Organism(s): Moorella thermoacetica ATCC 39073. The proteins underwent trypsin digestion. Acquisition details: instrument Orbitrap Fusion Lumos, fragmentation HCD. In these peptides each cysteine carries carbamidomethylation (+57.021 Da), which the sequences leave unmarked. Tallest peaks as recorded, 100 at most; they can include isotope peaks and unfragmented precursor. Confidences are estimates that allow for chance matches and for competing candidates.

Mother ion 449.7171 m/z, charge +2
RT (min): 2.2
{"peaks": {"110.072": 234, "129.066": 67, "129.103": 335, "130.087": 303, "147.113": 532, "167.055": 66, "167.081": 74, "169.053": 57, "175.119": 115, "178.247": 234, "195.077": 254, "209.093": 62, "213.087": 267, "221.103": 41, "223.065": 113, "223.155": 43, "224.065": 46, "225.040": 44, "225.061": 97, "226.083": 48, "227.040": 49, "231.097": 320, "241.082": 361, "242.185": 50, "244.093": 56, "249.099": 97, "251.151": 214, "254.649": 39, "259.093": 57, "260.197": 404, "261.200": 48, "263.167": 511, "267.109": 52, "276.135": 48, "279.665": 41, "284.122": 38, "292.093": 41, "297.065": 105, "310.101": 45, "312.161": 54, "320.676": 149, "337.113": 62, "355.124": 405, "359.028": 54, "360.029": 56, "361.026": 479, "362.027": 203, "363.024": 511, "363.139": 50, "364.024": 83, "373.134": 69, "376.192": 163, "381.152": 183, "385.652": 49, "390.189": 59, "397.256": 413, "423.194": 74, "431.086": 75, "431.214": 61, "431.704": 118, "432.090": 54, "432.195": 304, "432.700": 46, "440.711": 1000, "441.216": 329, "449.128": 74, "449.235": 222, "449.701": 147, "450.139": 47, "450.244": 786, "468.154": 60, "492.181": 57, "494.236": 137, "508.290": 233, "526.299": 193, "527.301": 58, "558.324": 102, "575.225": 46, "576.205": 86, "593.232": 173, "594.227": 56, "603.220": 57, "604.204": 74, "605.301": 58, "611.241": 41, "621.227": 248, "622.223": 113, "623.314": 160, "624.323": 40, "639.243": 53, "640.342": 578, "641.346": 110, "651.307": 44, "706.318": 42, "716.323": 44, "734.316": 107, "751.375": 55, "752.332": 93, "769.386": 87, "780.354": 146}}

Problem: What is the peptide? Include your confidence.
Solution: EENEHLK (confident, 99%)

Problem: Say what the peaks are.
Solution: y1 147.113; y2 260.197; y3 397.256; y4 526.299; y5 640.342; y5 2+ 320.676; y6 769.386; b2 259.093; b3 373.134; b5 639.243; y1-H2O 129.103; y1-NH3 130.087; y2-H2O 242.185; y4-H2O 508.290; y4-H2O 2+ 254.649; y5-NH3 623.314; y5-NH3 2+ 312.161; y6-H2O 751.375; y6-H2O 2+ 376.192; b2-H2O 241.082; b3-H2O 355.124; b5-H2O 621.227; b6-H2O 734.316; a2 231.097; a5 611.241; p-H2O 2+ 440.711; int(HL-CO) 223.155; int(EN-H2O) 226.083; int(EN) 244.093; int(EH-H2O) 249.099; int(HL) 251.151; int(EH) 267.109; int(NEH-H2O) 363.139; int(NEH) 381.152; int(NEHL) 494.236; H immonium 110.072; y2 iso1 261.200; p-H2O 2+ iso1 441.216; y4 iso1 527.301; y5-NH3 iso1 624.323; y5 iso1 641.346

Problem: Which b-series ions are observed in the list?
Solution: b2, b3 and b5.

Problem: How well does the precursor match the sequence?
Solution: The m/z should be 449.7169 in theory, so the error is +0.5 ppm.

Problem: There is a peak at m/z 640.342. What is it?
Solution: The signal at m/z 640.342 is annotated y5: the last 5 residues (NEHLK), charge 1+.